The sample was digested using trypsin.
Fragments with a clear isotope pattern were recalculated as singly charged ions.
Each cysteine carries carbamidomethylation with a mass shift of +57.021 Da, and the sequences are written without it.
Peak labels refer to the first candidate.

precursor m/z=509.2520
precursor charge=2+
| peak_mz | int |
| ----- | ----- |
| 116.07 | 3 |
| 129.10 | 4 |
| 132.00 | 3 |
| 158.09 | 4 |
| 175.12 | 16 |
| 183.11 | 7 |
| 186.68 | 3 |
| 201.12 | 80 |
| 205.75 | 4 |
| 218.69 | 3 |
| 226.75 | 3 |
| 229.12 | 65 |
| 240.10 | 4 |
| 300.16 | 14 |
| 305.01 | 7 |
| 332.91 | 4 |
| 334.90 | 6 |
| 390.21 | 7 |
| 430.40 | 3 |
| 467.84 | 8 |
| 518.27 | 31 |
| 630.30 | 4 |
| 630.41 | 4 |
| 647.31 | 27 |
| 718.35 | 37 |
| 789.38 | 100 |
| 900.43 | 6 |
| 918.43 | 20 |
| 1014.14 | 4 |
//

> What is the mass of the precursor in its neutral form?
M = (m/z − 1.00728) × 2 = 1016.489 Da.

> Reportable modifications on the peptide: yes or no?
No, there is none to report.

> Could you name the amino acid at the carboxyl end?
Arginine, i.e. R.

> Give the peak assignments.
789.38: y7
201.12: a2
229.12: b2
718.35: y6
518.27: y4
647.31: y5
918.43: y8
175.12: y1
300.16: b3
390.21: y3
900.43: y8-H2O
158.09: y1-NH3

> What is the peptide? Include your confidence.
VEAAEQNTR (prob. 99%)

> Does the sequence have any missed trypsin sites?
Zero.